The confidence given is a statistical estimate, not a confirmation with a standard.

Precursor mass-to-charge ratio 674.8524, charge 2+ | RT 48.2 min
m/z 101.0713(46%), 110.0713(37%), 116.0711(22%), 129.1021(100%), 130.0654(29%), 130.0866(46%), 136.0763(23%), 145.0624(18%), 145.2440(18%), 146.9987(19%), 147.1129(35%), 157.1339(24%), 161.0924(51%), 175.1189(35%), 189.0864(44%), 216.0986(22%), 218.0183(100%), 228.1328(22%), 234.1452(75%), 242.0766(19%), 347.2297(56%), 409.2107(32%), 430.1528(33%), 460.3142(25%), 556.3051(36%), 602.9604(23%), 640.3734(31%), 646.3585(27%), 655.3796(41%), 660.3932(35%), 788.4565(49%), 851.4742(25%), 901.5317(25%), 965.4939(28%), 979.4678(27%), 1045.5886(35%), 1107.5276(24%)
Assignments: 147.1129 = y1, 234.1452 = y2, 347.2297 = y3, 460.3142 = y4, 660.3932 = y6, 788.4565 = y7, 901.5317 = y8, 1045.5886 = y10, 189.0864 = b2, 129.1021 = y1-H2O, 130.0866 = y1-NH3, 430.1528 = b5-H2O, 161.0924 = a2, 101.0713 = immonium Q
Leading candidate: TSDGSIQEAIISK (prob. 99%)
Calculated monoisotopic mass: 1347.6882 Da; Cleavages seen: 9 of 12; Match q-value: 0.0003; Source protein: AT-rich interactive domain-containing protein 4A (Arid4a, F8VPQ2); Residues: 70-82; Taxon: Mus musculus; Precursor neutral mass: 1347.690 Da; Order not shown by the fragments: T1-S2, G4-S5, E8-A9

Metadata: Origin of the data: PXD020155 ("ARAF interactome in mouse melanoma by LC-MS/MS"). Material from Mus musculus was analysed. Sample conditions: strain: NRAS-mutated mouse melanoma cells; material: cultured melanoma cells; medium: HAM F-12 with 10% fetal bovine serum; extract: anti-ARAF immunoprecipitation, on-bead tryptic digest. Cleaved with trypsin. The peptide ions were fragmented by HCD; the mass spectrometer was Q Exactive HF-X.